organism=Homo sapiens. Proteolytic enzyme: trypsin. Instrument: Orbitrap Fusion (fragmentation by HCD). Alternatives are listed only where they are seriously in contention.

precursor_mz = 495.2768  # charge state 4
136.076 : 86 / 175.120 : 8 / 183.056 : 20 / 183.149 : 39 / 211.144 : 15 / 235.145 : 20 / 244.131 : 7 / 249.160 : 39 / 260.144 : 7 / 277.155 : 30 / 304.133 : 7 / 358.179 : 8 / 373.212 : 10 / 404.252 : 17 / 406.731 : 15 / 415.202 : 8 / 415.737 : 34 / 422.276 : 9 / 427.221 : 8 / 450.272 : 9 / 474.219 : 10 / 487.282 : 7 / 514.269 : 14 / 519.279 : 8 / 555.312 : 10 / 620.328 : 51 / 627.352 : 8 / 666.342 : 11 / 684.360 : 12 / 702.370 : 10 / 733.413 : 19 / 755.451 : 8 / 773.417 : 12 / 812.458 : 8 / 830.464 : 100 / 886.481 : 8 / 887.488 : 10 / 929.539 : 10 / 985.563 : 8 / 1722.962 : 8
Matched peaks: Y immonium (136.08) | int(PL-CO) (183.15) | int(PL) (211.14) | int(DK) (244.13) | int(IY-CO) (249.16) | b2 (260.14) | int(IY) (277.16) | int(M(ox)GV) (304.13) | int(PLM(ox)) (358.18) | y3 (404.25) | y7-H2O++ (406.73) | int(PLM(ox)G) (415.20) | y7++ (415.74) | int(PLTD) (427.22) | int(TDKE) (474.22) | int(PLM(ox)GV) (514.27) | y4 (519.28) | y5 (620.33) | int(PLM(ox)GVI) (627.35) | int(PLTDKE) (684.36) | y6 (733.41) | y7-H2O (812.46) | y7 (830.46) | y8 (929.54) | b9-CH4SO (985.56)
First choice: MKPLM(ox)GVIYVPLTDKEK (strong); M(ox)KPLMGVIYVPLTDKEK (very weak)
The doubt is over which residue is modified.
Modifications: oxidation on M5
Chemical formula: C90H152N20O25S2
Monoisotopic mass: 1977.0679 Da
Matched intensity: 78%
Backbone bonds with an ion: 7 of 16
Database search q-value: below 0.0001
Taxon: Homo sapiens
Observed mass: 1977.078 Da
Stretches of unproven order: M1-K2, P3-Y9, K15-K17